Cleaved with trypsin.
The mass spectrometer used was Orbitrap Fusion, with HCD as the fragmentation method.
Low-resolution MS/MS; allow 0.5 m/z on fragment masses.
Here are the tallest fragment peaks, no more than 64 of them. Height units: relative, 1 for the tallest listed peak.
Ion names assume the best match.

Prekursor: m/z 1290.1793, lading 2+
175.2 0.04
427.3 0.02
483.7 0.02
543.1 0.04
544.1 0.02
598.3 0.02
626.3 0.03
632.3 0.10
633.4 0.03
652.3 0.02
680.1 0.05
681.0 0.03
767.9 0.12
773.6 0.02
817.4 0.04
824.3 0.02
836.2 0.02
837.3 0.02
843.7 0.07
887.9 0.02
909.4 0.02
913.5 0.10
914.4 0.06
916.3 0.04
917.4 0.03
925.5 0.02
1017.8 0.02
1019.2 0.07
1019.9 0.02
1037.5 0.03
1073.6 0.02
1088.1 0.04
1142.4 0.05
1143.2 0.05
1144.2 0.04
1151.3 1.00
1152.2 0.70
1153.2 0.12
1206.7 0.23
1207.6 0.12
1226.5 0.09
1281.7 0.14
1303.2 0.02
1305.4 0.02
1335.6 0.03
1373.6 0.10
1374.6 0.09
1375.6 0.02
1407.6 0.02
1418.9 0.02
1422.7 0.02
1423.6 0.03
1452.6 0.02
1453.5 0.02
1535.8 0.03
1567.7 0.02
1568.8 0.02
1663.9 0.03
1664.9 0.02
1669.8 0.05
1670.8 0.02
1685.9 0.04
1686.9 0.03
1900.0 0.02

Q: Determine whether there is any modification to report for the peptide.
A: Negative.

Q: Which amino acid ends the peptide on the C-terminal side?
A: R, arginine.

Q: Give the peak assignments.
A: y1 (175.2), y9 (925.5), y12 (1206.7), y14 (1422.7), y15 (1535.8), y16 (1663.9), y19(2+) (1019.2), b4 (543.1), b5 (680.1), b6 (817.4), b7 (916.3), b11 (1373.6), b16(2+) (913.5), b12-H2O (1452.6), b12-NH3 (1453.5), a5 (652.3), b4 13C (544.1), y12 13C (1207.6), b11 13C (1374.6), y16 13C (1664.9)

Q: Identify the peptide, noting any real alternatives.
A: YELHHHVQITDPAIVAAATLSHR (0.99)

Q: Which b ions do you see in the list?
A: b4, b5, b6, b7, b11 and b16.